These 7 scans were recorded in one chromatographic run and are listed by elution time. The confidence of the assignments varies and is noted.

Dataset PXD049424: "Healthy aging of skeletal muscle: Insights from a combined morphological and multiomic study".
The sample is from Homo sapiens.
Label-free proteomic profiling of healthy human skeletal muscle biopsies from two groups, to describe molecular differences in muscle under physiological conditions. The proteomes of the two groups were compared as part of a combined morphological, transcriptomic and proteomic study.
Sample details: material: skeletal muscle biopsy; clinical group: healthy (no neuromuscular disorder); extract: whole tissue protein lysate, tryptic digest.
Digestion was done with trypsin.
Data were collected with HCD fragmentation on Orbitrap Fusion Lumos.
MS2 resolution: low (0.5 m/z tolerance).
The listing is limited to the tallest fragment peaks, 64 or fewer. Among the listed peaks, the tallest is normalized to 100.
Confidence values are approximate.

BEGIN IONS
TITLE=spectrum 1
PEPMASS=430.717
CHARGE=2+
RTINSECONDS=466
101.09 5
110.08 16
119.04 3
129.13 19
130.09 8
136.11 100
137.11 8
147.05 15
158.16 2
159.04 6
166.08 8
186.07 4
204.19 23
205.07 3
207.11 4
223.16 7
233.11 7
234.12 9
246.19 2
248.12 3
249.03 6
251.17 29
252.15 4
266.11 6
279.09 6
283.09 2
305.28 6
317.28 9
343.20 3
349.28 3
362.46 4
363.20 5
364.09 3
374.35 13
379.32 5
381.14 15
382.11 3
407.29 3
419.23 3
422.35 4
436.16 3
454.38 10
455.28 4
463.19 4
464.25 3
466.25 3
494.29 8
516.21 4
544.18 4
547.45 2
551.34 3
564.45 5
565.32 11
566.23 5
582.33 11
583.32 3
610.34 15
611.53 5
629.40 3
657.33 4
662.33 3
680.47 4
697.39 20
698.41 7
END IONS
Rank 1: YDQHLGK
Chance of being right: 99%
PTMs: none | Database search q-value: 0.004 | Order taken from the database: none
What each peak is: a2 (251.17) | y2 (204.19) | y6 (697.39) | y1-H2O (129.13) | Imm-H (110.08) | y1 (147.05) | y5 (582.33) | y5-NH3 (565.32) | y4 (454.38) | y3 (317.28) | y6 13C (698.41) | b2 (279.09) | y5-NH3 13C (566.23) | b4 (544.18) | y4 13C (455.28) | b5 (657.33) | b3 (407.29) | y5 13C (583.32)

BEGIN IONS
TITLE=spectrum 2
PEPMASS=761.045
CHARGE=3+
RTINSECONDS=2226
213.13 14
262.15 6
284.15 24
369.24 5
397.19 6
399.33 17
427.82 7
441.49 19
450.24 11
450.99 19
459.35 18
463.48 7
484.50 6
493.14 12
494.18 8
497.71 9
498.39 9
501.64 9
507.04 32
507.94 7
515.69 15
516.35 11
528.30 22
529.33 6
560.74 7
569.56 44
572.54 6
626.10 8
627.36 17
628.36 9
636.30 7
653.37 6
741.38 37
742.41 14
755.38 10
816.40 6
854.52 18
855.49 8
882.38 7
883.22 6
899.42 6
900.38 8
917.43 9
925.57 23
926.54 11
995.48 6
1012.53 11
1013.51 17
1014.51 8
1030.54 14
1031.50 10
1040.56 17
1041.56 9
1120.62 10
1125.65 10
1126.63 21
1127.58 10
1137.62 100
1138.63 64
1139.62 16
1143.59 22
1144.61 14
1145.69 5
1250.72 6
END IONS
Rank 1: QSYHHYTLLPDALNVEHSR selected as M+1
Chance of being right: 99%
PTMs: none | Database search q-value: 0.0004 | Order taken from the database: Q1-H4, S18-R19
What each peak is: y10 (1137.62) | y10 13C (1138.63) | y10^2 (569.56) | y6 (741.38) | b8-H2O^2 (507.04) | y8 (925.57) | y4 (528.30) | b9 (1143.59) | b9-NH3 (1126.63) | b7^2 (459.35) | y7 (854.52) | y9 (1040.56) | b8-NH3 (1013.51) | y3 (399.33) | y5 (627.36) | b9 13C (1144.61) | b8 (1030.54) | y6 13C (742.41) | y8 13C (926.54) | b4 (516.35) | b8-H2O (1012.53) | b9-NH3 13C (1127.58) | b8 13C (1031.50) | y10-NH3 (1120.62) | y9 13C (1041.56) | b7 (917.43) | y5 13C (628.36) | y7 13C (855.49) | y11^2 (626.10) | b8-NH3 13C (1014.51) | b7-NH3 (900.38) | y8^2 (463.48) | y7^2 (427.82) | b5-NH3 (636.30) | b5 (653.37) | y2 (262.15) | b7-H2O (899.42) | b6 (816.40) | y11 (1250.72) | b9^2 (572.54) | y4 13C (529.33)

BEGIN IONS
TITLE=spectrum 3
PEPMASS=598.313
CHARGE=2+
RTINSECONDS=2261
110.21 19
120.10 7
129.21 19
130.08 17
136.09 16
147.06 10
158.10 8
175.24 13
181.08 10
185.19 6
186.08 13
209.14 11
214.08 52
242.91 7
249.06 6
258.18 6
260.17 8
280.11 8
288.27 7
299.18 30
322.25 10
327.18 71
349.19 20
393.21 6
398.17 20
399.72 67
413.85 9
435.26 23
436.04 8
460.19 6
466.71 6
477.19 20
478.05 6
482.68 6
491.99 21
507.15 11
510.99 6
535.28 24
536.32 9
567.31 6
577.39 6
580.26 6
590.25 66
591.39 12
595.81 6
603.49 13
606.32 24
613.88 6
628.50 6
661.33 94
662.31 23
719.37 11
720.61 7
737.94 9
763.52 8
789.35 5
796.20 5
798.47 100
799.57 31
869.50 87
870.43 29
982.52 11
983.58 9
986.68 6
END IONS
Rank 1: [Formyl]-NALAHALQSSR
Chance of being right: 90%
PTMs: formylation on the N-terminus | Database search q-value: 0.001 | Order taken from the database: N1-A2
What each peak is: y7 (798.47) | y6 (661.33) | y8 (869.50) | b3 (327.18) | y7^2 (399.72) | y5 (590.25) | b2 (214.08) | y7 13C (799.57) | a3 (299.18) | y8 13C (870.43) | b5 (535.28) | b6 (606.32) | y6 13C (662.31) | y8^2 (435.26) | y9^2 (491.99) | b4 (398.17) | y3 (349.19) | y4 (477.19) | Imm-H (110.21) | a2 (186.08) | y1 (175.24) | y5 13C (591.39) | y9 (982.52) | b7 (719.37) | b5 13C (536.32) | y1-NH3 (158.10) | y4 13C (478.05) | y4-NH3 (460.19)

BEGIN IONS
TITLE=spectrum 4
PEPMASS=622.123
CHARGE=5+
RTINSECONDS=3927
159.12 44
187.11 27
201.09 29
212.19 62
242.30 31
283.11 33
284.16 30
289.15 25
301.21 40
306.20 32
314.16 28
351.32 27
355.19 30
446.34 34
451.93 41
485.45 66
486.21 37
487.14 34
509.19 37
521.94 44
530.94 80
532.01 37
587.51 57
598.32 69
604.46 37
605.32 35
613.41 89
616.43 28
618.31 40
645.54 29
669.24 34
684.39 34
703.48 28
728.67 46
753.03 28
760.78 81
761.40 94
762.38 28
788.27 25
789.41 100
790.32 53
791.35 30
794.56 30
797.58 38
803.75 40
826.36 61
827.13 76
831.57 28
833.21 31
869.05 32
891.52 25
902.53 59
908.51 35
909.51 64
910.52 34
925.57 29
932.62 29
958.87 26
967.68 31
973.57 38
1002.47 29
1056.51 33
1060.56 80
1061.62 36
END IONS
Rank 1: KVADALTNAVAHVDDMPNALSALSD[Dehydrated]LHAHK
Chance of being right: 75%
Alternatives: KVADALTNAVAHVDDMPNALSALS[Dehydrated]DLHAHK (10%)
What each peak is for the leading candidate: y7 (789.41) | b15^2 (760.78) | y10 (1060.56) | b6 (598.32) | b16^2 (826.36) | y8 (902.53) | y7 13C (790.32) | y23^3 (803.75) | y9 (973.57) | y10 13C (1061.62) | b19^2 (967.68) | y3 (355.19) | y2 (284.16) | b19^3 (645.54) | b14^2 (703.48)

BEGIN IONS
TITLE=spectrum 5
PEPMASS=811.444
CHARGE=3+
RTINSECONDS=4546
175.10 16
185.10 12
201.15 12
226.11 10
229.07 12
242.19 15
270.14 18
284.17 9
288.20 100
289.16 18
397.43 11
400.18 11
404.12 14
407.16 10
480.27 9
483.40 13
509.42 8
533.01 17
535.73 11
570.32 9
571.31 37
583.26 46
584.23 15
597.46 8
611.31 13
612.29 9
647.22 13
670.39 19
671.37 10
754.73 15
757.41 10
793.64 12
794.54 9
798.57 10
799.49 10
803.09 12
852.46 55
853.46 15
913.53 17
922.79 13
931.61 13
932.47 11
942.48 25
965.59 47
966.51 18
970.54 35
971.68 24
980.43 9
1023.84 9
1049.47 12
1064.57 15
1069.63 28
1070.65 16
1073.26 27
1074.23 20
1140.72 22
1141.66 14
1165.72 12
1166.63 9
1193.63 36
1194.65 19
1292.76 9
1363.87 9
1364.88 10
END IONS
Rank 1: not identified

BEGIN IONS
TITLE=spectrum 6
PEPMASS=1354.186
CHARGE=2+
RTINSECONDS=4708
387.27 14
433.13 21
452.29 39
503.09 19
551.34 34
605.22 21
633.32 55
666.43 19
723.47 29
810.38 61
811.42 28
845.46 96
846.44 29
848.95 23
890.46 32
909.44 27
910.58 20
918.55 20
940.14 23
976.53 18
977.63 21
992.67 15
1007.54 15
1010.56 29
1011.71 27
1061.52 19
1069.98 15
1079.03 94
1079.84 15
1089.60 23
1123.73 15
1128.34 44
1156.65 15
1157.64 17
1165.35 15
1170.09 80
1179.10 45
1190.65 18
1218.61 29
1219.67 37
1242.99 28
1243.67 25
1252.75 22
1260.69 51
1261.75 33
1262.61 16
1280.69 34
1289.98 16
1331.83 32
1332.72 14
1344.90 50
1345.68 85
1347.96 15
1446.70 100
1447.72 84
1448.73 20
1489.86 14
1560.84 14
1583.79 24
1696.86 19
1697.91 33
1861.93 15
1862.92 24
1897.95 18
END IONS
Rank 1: RFESIPDMLELDHLTVSGDVTFGK selected as M+1
Chance of being right: 99%
PTMs: none | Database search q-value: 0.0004 | Order taken from the database: R1-E3, S4-I5, P6-D7, T21-G23
What each peak is: b12 (1446.70) | b7 (845.46) | b12 13C (1447.72) | y8 (810.38) | b5 (633.32) | y12 (1260.69) | prec-H2O^2 (1344.90) | b20^2 (1128.34) | y4 (452.29) | y5 (551.34) | b23^2 (1280.69) | y12 13C (1261.75) | b11 (1331.83) | b10 (1218.61) | y7 (723.47) | b7 13C (846.44) | y10 (1010.56) | y8 13C (811.42) | y9 (909.44) | y12-NH3 (1243.67) | b13 (1583.79) | b9 (1089.60) | b14^2 (848.95) | b3 (433.13) | y9 13C (910.58) | a9 (1061.52) | y6 (666.43) | b14 (1696.86) | a10 (1190.65) | b8 (976.53) | y17 (1861.93) | y11 (1123.73) | b17^2 or y10-H2O (992.67) | b11 13C (1332.72)

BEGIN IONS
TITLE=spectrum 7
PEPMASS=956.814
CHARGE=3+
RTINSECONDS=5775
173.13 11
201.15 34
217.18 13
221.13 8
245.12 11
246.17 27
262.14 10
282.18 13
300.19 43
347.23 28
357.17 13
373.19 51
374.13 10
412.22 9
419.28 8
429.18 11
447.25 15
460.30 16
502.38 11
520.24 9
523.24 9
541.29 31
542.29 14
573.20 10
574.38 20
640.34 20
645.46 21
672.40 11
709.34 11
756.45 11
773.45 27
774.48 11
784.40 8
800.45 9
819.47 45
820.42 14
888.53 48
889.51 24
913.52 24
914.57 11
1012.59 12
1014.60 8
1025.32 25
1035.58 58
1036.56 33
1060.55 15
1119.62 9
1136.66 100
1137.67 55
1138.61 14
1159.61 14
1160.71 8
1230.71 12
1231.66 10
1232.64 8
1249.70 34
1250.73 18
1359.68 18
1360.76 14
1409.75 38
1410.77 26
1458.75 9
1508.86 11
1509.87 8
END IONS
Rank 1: EAVFPFQPGSVAEVC[Carbamidomethyl]ITFDQANLTVK selected as M+1
Chance of being right: 90%
PTMs: carbamidomethylation on C15 | Order taken from the database: E1-A2, P5-Q7, P8-S10, V25-K26
What each peak is: y10 (1136.66) | y9 (1035.58) | y10 13C (1137.67) | y8 (888.53) | b7 or y14^2 (819.47) | b3 (300.19) | y12 (1409.75) | y11 (1249.70) | b2 (201.15) | y9 13C (1036.56) | y3 (347.23) | y7 (773.45) | y2 (246.17) | y12 13C (1410.77) | y19^2 (1025.32) | y8 13C (889.51) | y6 (645.46) | y5 (574.38) | b13 (1359.68) | y11 13C (1250.73) | y4 (460.30) | b10 (1060.55) | b4 (447.25) | b13 13C (1360.76) | b11 (1159.61) | b3-H2O (282.18) | b12 (1230.71) | y7 13C (774.48) | y7-NH3 (756.45) | b4-H2O (429.18) | y13 (1508.86) | a2 (173.13) | y10-NH3 (1119.62) | b14 (1458.75) | b11 13C (1160.71) | y13 13C (1509.87) | a4 (419.28)